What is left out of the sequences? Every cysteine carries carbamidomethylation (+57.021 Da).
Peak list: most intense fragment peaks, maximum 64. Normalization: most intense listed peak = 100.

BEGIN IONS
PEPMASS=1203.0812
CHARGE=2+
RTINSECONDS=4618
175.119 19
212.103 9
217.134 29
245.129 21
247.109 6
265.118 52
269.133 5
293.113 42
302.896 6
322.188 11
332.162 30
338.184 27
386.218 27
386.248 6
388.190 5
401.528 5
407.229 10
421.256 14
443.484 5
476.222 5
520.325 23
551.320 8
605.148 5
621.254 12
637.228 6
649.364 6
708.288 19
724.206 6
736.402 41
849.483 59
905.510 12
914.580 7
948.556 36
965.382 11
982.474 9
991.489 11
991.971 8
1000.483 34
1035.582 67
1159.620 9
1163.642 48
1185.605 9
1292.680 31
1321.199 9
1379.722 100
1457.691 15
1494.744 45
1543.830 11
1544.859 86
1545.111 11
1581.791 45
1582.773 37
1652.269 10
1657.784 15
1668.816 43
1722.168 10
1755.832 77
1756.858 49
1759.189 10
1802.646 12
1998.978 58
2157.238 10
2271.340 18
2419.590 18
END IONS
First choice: EYLPFSSSDSEQSVLSEVVFR
How sure: secure, 99%
Formula: C107H161N25O38; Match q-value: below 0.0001; Residues whose order the peaks leave open: E1-Y2, P4-F5
Matched peaks: {"y1": 175.119, "int PF-CO": 217.134, "int PF": 245.129, "a2": 265.118, "b2": 293.113, "y2": 322.188, "int PFS": 332.162, "b3-H2O": 388.190, "y3": 421.256, "y4": 520.325, "int PFSSSD": 621.254, "y5": 649.364, "y6": 736.402, "y7": 849.483, "y8": 948.556, "y18-H2O^2+": 991.489, "y18-NH3^2+": 991.971, "y18^2+": 1000.483, "y9": 1035.582, "y10": 1163.642, "y11": 1292.680, "y12": 1379.722, "y13": 1494.744, "y14": 1581.791, "y15": 1668.816, "y16": 1755.832}

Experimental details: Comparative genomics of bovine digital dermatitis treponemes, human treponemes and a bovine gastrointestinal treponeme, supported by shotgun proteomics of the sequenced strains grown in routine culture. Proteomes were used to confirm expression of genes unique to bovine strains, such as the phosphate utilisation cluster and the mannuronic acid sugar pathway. Sample details: organism: Treponema phagedenis; material: cell pellet. Protease: trypsin. The experiment used Q Exactive as its mass spectrometer.